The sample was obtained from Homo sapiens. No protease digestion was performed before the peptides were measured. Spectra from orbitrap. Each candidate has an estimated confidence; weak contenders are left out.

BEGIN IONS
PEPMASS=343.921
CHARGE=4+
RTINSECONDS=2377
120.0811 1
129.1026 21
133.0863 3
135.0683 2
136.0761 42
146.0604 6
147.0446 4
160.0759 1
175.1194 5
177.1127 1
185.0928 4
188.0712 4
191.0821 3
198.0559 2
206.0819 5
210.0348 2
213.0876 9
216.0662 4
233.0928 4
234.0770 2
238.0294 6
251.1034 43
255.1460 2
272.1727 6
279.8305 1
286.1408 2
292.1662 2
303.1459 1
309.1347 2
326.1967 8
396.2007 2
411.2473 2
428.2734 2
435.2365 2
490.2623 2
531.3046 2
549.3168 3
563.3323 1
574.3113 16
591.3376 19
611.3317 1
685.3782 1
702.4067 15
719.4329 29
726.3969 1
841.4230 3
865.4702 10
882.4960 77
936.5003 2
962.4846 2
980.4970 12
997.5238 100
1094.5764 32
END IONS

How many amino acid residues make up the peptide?
Number of residues: 10.

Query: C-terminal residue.
Arginine (R)

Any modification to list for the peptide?
None to report.

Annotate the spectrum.
m/z 175.12: y1 +R
m/z 272.17: y2 +P
m/z 428.27: y3 +R
m/z 591.34: y4 +Y
m/z 719.43: y5 +K
m/z 882.50: y6 +Y
m/z 997.52: y7 +D
m/z 1094.58: y8 +P
m/z 255.15: y2-NH3
m/z 411.25: y3-NH3
m/z 574.31: y4-NH3
m/z 702.41: y5-NH3
m/z 865.47: y6-NH3
m/z 980.50: y7-NH3
m/z 490.26: y7-H2O++
m/z 251.10: a2
m/z 185.09: PD-CO internal
m/z 213.09: PD internal
m/z 292.17: YK internal
m/z 611.33: YKYR internal
m/z 136.08: Y immonium

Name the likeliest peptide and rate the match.
DYPDYKYRPR
Confidence in the match: almost certain, 99%
Could also be: none close

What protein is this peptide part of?
Transcription factor SOX-11 (SOX11, P35716), residues 112 to 121; the same sequence is also encoded elsewhere (other genes: 3).

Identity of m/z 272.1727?
The ion y2 gives the peak at m/z 272.1727; it corresponds to the last 2 residues (PR), charge 1+.